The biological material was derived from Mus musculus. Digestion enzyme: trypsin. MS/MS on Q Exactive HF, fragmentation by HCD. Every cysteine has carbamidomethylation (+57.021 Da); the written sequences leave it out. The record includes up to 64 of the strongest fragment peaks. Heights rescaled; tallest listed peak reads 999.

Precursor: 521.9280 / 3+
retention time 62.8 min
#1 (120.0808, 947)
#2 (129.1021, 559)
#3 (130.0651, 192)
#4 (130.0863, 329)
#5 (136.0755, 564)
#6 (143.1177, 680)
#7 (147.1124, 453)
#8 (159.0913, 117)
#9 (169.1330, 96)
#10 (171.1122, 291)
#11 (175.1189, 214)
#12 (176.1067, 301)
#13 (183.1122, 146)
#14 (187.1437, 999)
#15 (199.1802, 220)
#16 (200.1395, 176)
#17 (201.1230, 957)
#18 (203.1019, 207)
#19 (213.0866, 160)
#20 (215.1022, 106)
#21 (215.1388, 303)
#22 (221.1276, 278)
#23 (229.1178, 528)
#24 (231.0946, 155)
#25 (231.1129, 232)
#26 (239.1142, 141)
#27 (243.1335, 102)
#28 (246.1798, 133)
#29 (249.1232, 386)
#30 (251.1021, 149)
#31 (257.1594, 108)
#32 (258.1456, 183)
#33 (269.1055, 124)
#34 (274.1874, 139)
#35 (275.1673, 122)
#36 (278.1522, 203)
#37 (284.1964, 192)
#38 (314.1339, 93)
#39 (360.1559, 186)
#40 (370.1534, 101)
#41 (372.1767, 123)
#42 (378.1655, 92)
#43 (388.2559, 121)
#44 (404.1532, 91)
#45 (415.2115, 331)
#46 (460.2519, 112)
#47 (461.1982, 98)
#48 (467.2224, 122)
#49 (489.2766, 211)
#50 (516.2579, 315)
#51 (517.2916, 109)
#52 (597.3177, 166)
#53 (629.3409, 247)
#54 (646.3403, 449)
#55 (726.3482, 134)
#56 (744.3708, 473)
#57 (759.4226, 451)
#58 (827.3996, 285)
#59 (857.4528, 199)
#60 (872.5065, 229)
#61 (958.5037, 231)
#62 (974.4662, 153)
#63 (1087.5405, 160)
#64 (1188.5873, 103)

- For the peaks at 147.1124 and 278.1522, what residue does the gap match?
  Subtraction gives 131.0398, which matches the residue mass of methionine (M) (131.0405).

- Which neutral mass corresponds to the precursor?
  Applying (m/z − 1.00728) × 3 yields 1562.762 Da.

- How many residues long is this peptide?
  It has 13 residues.

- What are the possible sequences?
  VEFTETLDITHMK
Match confidence: 0.99

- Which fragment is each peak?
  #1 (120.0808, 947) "immonium F"
#2 (129.1021, 559) "y1-H2O"
#3 (130.0651, 192) "?"
#4 (130.0863, 329) "y1-NH3"
#5 (136.0755, 564) "?"
#6 (143.1177, 680) "?"
#7 (147.1124, 453) "y1"
#8 (159.0913, 117) "?"
#9 (169.1330, 96) "?"
#10 (171.1122, 291) "?"
#11 (175.1189, 214) "?"
#12 (176.1067, 301) "?"
#13 (183.1122, 146) "?"
#14 (187.1437, 999) "?"
#15 (199.1802, 220) "?"
#16 (200.1395, 176) "?"
#17 (201.1230, 957) "a2"
#18 (203.1019, 207) "?"
#19 (213.0866, 160) "?"
#20 (215.1022, 106) "?"
#21 (215.1388, 303) "?"
#22 (221.1276, 278) "?"
#23 (229.1178, 528) "b2"
#24 (231.0946, 155) "?"
#25 (231.1129, 232) "?"
#26 (239.1142, 141) "?"
#27 (243.1335, 102) "?"
#28 (246.1798, 133) "?"
#29 (249.1232, 386) "?"
#30 (251.1021, 149) "?"
#31 (257.1594, 108) "?"
#32 (258.1456, 183) "?"
#33 (269.1055, 124) "?"
#34 (274.1874, 139) "?"
#35 (275.1673, 122) "?"
#36 (278.1522, 203) "y2"
#37 (284.1964, 192) "?"
#38 (314.1339, 93) "?"
#39 (360.1559, 186) "internal-EFT-H2O"
#40 (370.1534, 101) "internal-THM"
#41 (372.1767, 123) "?"
#42 (378.1655, 92) "internal-EFT"
#43 (388.2559, 121) "?"
#44 (404.1532, 91) "?"
#45 (415.2115, 331) "y3"
#46 (460.2519, 112) "?"
#47 (461.1982, 98) "?"
#48 (467.2224, 122) "internal-DITH"
#49 (489.2766, 211) "?"
#50 (516.2579, 315) "y4"
#51 (517.2916, 109) "?"
#52 (597.3177, 166) "?"
#53 (629.3409, 247) "y5"
#54 (646.3403, 449) "?"
#55 (726.3482, 134) "?"
#56 (744.3708, 473) "y6"
#57 (759.4226, 451) "?"
#58 (827.3996, 285) "?"
#59 (857.4528, 199) "y7"
#60 (872.5065, 229) "?"
#61 (958.5037, 231) "y8"
#62 (974.4662, 153) "?"
#63 (1087.5405, 160) "y9"
#64 (1188.5873, 103) "y10"

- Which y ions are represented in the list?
  y1, y2, y3, y4, y5, y6, y7, y8, y9 and y10.

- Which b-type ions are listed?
  b2.